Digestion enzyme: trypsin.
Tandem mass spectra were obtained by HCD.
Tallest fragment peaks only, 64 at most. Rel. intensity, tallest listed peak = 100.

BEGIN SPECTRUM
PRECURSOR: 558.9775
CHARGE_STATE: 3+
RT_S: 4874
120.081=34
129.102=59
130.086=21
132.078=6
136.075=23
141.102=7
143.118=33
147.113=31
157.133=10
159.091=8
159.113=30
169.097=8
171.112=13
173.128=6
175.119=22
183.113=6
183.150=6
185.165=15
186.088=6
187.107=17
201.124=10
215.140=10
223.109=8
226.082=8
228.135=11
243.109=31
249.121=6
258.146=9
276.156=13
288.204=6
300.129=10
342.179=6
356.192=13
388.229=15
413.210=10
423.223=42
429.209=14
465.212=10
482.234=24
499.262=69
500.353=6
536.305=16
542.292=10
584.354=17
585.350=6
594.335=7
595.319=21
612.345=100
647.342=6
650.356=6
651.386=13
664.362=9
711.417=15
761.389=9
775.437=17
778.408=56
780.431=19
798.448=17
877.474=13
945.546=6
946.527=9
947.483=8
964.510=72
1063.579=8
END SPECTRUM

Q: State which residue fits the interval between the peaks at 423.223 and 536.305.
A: gap=113.082; residue=leucine or isoleucine (L/I); residue mass=113.084

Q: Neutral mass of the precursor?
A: 1673.911 Da = 3 × (m/z − 1.00728).

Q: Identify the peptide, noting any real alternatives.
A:
#1 KANGQIVSVNQIFEK, 99%

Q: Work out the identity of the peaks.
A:
imm(F)	120.081
y1-H2O	129.102
y1-NH3	130.086
y1	147.113
int. VS-CO	159.113
int. VS-H2O	169.097
b2-NH3	183.113
int. AN	186.088
int. VS	187.107
int. NQ	243.109
y2-H2O	258.146
y2	276.156
int. NGQ	300.129
int. VNQ	342.179
int. NQI	356.192
y3	423.223
int. SVNQ	429.209
b5-NH3	482.234
b5	499.262
y4	536.305
a6	584.354
b6-H2O	594.335
b6-NH3	595.319
b6	612.345
y5-NH3	647.342
y5	664.362
b7	711.417
y6-NH3	761.389
y6	778.408
b8-H2O	780.431
b8	798.448
y7	877.474
y8-NH3	947.483
y8	964.510
y9	1063.579

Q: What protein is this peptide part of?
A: Large ribosomal subunit protein eL20 domain-containing protein (PANT1444_LOCUS13721, A0A7S0HMV8, Phaeocystis antarctica), residues 78 to 92.